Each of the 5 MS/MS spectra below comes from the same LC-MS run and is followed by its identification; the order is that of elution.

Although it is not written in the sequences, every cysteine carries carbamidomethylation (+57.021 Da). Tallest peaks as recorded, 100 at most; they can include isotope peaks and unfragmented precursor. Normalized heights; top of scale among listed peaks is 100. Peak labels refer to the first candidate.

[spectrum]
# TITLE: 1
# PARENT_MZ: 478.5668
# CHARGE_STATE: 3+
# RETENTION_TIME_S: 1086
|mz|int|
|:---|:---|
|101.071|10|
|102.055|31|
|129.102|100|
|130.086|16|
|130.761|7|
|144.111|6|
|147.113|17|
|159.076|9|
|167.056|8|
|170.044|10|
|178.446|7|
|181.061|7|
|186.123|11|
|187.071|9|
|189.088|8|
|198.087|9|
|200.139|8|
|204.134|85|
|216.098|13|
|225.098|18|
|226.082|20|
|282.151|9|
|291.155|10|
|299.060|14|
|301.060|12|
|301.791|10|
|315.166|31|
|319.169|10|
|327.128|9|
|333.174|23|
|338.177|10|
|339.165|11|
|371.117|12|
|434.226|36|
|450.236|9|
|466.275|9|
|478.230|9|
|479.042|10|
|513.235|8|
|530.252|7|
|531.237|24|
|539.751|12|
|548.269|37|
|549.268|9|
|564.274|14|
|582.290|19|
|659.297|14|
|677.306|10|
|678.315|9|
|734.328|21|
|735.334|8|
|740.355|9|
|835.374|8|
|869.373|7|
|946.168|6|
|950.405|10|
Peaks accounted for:
129.102 y1-H2O
204.134 y2
548.269 y5
434.226 y4
102.055 imm. E
315.166 y3-H2O
531.237 y5-NH3
333.174 y3
734.328 y7
226.082 b2-NH3
582.290 b5-NH3
225.098 b2-H2O
147.113 y1
130.086 y1-NH3
659.297 y6-H2O
216.098 internal NT
539.751 y10++
186.123 y2-H2O
339.165 y6++
677.306 y6
101.071 a1
950.405 y9
338.177 b3-H2O
291.155 b5-H2O++
549.268 y5 M+1
159.076 internal TG
187.071 internal GE
466.275 b4-H2O
198.087 internal NT-H2O
678.315 y6 M+1
740.355 b7-NH3
835.374 y8
735.334 y7 M+1
530.252 y5-H2O
Proposed peptide: QNLKDTGENTEGK
How sure: almost certain
Mass error: -0.6 ppm; From protein: S-arrestin (Sag, P20443); Location: 382-394

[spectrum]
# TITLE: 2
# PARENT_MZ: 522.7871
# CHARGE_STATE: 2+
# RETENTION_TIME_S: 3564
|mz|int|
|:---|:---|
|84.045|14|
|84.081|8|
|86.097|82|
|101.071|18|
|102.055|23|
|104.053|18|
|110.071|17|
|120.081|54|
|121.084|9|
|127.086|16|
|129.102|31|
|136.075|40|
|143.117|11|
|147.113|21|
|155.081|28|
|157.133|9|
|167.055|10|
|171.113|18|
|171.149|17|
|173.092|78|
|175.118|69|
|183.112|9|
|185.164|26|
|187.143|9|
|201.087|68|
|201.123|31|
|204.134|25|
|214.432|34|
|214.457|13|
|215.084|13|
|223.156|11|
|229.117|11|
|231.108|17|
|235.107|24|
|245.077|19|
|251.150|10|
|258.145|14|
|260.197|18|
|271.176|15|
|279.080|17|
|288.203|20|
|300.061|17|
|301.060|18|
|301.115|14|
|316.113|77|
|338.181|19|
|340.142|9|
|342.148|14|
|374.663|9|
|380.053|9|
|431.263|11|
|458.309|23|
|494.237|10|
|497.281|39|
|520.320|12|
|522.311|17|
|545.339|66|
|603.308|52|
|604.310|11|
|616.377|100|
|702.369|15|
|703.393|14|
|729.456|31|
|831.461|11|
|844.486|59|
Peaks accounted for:
616.377 y6
86.097 imm. L/I
173.092 a2
316.113 b3
175.118 y1
201.087 b2
545.339 y5
844.486 y8
201.123 internal DL-CO
729.456 y7
458.309 y4
102.055 imm. E
288.203 y2
245.077 internal ED
171.113 internal GI
271.176 y2-NH3
258.145 internal SGI
84.045 imm. E-H2O
143.117 internal GI-CO
229.117 internal DL
Proposed peptide: AEDLASGILR
How sure: almost certain
Mass error: -1.4 ppm

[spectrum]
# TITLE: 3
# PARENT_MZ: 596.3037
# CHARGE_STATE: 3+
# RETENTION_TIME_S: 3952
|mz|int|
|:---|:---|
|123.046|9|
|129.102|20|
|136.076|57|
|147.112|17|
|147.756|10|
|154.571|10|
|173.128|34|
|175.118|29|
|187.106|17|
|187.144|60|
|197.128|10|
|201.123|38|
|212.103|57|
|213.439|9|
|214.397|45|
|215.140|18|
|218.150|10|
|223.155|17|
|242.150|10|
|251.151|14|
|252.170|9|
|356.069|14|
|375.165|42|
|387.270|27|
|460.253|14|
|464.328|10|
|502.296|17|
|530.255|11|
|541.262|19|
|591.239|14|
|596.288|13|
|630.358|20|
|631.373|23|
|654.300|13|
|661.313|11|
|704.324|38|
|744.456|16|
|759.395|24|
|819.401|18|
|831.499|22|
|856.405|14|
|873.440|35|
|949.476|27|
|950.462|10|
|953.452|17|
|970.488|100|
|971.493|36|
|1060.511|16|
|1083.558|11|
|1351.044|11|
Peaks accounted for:
970.488 y8
187.144 a2
212.103 internal PN
136.076 imm. Y
375.165 internal PNY
704.324 b6
971.493 y8 M+1
873.440 y7
175.118 y1
387.270 y3
759.395 y6
630.358 y5
541.262 b5
215.140 b2
953.452 y8-NH3
502.296 y4
856.405 y7-NH3
197.128 b2-H2O
Proposed peptide: ITDPNYLPNEQDVLR
How sure: almost certain
Mass error: -0.3 ppm; From protein: Guanine nucleotide-binding protein G(t) subunit alpha-2 (Gnat2, P50149); Location: 162-176

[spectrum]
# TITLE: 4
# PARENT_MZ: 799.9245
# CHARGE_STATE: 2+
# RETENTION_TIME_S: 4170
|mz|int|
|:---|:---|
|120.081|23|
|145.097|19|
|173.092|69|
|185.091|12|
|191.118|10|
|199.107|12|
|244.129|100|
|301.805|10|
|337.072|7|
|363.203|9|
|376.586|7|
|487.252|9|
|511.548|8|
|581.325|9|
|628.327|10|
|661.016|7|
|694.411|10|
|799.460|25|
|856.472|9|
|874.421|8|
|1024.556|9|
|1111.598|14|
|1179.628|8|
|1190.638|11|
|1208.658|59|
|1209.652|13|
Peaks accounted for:
244.129 b3
173.092 b2
1208.658 y12
120.081 imm. F
145.097 a2
1111.598 y11
1209.652 y12 M+1
185.091 internal PS
1190.638 y12-H2O
694.411 y6
1024.556 y10
581.325 y5
Proposed peptide: TAAFPSSSGVLYTVAK
How sure: highly likely
Mass error: -0.5 ppm

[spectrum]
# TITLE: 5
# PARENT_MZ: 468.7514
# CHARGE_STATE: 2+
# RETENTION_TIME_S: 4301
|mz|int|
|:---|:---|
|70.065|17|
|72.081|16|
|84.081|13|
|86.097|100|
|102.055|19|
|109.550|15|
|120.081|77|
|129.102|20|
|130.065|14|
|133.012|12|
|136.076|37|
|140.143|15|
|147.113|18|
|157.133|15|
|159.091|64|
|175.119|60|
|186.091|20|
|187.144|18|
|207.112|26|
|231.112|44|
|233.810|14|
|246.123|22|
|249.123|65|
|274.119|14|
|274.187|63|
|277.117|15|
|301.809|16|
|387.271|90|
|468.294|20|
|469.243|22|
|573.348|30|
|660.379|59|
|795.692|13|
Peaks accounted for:
86.097 imm. L/I
387.271 y3
120.081 imm. F
249.123 a2
159.091 imm. W
274.187 y2
175.119 y1
660.379 y5
573.348 y4
246.123 internal SW-CO
102.055 a1
72.081 imm. V
277.117 b2
274.119 internal SW
Proposed peptide: EFSWIVR
How sure: almost certain
Mass error: +1.9 ppm; From protein: FYVE and coiled-coil domain-containing protein 1 (Fyco1, Q8VDC1); Location: 1144-1150

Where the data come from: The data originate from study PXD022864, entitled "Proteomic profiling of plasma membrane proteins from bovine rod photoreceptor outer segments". Organisms in this study: Bos taurus and Mus musculus. Sample conditions: material: retina serial section; section number: 5. Cleaved with trypsin. Fragment spectra were generated by HCD and measured on Q Exactive HF.